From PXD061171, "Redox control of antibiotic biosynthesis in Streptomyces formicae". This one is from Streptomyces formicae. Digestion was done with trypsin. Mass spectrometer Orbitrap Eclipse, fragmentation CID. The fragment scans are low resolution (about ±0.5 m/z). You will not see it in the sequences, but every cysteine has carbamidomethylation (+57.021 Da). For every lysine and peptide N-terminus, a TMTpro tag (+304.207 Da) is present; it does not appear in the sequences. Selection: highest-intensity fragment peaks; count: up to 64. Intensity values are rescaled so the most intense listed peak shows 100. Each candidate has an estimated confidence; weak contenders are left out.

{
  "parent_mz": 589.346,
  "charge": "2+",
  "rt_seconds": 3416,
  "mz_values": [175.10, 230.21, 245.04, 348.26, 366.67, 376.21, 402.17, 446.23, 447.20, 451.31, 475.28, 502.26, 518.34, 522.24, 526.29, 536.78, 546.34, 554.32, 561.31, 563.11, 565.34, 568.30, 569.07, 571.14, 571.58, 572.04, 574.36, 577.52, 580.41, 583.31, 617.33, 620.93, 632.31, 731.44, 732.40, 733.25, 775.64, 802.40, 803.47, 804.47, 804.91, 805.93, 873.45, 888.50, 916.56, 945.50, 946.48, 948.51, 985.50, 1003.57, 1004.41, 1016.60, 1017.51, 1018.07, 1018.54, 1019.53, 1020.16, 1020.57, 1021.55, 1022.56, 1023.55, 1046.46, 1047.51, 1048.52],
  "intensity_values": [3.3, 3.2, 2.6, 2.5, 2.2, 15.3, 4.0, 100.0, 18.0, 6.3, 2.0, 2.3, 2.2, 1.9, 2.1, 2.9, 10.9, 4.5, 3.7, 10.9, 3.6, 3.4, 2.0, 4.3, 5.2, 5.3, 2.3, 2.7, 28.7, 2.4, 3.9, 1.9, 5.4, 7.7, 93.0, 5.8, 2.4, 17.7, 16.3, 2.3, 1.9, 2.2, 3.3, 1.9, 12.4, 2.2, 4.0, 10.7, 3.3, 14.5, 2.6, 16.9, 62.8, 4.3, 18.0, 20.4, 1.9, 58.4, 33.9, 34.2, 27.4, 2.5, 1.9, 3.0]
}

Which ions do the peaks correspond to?
175.10: y1 +R
446.23: y4 +ALS
561.31: y5 +D
632.31: y6 +A
731.44: y7 +V
802.40: y8 +A
376.21: b1 +A
546.34: b3 +AV
617.33: b4 +A
732.40: b5 +D
803.47: b6 +A
916.56: b7 +L
1003.57: b8 +S
245.04: y2-17
985.50: b8-18
348.26: a1
518.34: a3
580.41: p-18(2+)
733.25: b5 iso1
804.47: b6 iso1
1004.41: b8 iso1

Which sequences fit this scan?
{"AAVADALSR": "high, 99%"}

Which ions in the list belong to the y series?
y1, y4, y5, y6, y7 and y8.

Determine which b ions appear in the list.
b1, b3, b4, b5, b6, b7 and b8.

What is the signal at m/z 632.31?
The ion y6 accounts for m/z 632.31: the last 6 residues (ADALSR), charge 1+.